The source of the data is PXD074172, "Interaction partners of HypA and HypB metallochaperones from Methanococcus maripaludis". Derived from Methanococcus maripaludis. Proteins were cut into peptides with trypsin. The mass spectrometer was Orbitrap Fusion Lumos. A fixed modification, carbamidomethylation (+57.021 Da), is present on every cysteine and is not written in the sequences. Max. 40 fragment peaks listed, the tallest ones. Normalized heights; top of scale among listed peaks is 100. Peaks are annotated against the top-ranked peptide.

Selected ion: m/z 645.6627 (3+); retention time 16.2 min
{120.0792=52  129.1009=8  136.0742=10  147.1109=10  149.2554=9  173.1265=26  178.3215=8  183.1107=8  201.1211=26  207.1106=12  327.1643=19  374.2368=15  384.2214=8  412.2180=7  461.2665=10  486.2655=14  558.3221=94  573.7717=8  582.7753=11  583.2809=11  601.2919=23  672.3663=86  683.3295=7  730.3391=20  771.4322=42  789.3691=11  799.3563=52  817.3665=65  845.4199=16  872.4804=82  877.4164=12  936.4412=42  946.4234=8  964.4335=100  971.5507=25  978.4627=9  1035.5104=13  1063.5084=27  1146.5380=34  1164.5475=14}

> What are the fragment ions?
147.11: y1
374.24: y4
461.27: y5
558.32: y6
672.37: y7
771.43: y8
872.48: y9
971.55: y10
486.27: b4
601.29: b5
730.34: b6
817.37: b7
964.43: b8
1063.51: b9
1164.55: b10
582.78: b10^2+
129.10: y1-H2O
583.28: b5-H2O
799.36: b7-H2O
946.42: b8-H2O
1146.54: b10-H2O
573.77: b10-H2O^2+
789.37: a7
936.44: a8
1035.51: a9
173.13: int. VT-CO
183.11: int. VT-H2O
201.12: int. VT
412.22: int. TVNP
120.08: imm F

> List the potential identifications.
TRIDDESFVTVNPSGGLK
Posterior probability: 99%
Other candidates: nothing close